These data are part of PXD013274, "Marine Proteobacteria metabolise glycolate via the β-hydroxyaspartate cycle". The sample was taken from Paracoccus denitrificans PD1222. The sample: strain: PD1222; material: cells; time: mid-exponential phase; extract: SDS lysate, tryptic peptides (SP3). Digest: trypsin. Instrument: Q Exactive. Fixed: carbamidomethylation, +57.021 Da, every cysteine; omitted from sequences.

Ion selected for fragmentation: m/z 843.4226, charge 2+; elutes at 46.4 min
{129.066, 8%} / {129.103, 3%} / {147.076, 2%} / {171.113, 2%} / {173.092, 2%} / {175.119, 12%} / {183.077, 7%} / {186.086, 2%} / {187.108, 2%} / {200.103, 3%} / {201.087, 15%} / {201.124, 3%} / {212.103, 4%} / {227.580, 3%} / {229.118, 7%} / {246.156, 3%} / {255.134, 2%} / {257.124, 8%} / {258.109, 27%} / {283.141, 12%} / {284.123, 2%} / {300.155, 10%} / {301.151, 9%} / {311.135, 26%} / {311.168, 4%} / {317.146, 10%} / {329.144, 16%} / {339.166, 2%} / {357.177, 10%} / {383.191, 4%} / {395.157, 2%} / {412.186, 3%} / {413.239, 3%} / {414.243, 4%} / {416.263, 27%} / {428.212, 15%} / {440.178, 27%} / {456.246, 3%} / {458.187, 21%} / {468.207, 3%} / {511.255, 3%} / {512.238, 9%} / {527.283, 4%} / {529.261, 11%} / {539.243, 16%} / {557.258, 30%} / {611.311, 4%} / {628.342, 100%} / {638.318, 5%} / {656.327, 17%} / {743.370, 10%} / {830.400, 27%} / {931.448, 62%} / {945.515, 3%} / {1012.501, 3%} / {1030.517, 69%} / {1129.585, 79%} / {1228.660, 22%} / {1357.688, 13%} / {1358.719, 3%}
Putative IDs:
- EAGAEVVVTSDPDAVAR [99%]
Elemental formula: C70H116N20O28
Matched intensity: 87%
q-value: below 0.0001
Protein match: Imidazole glycerol phosphate synthase subunit HisH (hisH, A1B385)
Location: 26-42
Species: Paracoccus denitrificans
Measured neutral mass: 1684.831 Da
Interpreted peaks: 129.07 (internal AG), 171.11 (internal AV), 173.09 (a2), 175.12 (y1), 183.08 (b2-H2O), 200.10 (internal AGA), 201.09 (b2), 201.12 (internal VT), 229.12 (internal EV), 246.16 (y2), 258.11 (b3), 284.12 (internal PDA), 300.16 (internal AEV), 301.15 (a4), 311.14 (b4-H2O), 329.14 (b4), 357.18 (internal GAEV), 383.19 (internal PDAV), 416.26 (y4), 440.18 (b5-H2O), 458.19 (b5), 529.26 (a6), 539.24 (b6-H2O), 557.26 (b6), 611.31 (y6-NH3), 628.34 (y6), 638.32 (b7-H2O), 656.33 (b7), 743.37 (y7), 830.40 (y8), 931.45 (y9), 1012.50 (y10-H2O), 1030.52 (y10), 1129.59 (y11), 1228.66 (y12), 1357.69 (y13)